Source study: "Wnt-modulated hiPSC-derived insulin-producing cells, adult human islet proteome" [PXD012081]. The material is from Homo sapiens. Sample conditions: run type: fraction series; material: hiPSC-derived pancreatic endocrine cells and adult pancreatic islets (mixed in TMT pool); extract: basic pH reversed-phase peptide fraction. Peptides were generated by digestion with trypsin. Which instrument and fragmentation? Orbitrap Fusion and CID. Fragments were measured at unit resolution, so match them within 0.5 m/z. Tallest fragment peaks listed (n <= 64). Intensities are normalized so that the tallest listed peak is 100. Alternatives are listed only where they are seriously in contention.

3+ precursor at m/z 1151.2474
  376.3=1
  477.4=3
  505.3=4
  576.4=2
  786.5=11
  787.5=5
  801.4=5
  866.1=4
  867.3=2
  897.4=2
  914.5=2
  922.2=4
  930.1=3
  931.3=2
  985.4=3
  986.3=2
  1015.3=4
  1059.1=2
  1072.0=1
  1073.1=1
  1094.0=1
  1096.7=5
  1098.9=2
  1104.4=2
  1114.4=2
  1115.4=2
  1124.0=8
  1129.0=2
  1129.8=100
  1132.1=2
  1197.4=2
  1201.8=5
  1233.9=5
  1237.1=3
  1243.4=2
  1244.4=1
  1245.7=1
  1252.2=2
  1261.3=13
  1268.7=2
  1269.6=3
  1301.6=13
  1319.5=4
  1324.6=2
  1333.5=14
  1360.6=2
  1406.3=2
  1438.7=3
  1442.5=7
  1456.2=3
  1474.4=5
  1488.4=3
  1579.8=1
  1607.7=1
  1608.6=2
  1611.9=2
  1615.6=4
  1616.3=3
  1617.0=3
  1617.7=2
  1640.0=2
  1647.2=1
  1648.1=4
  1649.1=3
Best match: (tmt)-C(cam)DYM(ox)DEVTYGELEK(tmt)EEAQPIVTK(tmt) at M+1 [0.75]; or (tmt)-C(cam)DYM(ox)DEVTYGELEK(tmt)EEAQ(deam)PIVTK(tmt) [0.05]
Deamidation and a 13C precursor both add about 1 Da.
Fragment ions (top candidate): 477.4 y2, 505.3 b2, 576.4 y3, 786.5 y5, 787.5 y5 13C, 922.2 y12^2, 1233.9 b16^2, 1261.3 y18^2, 1333.5 b18^2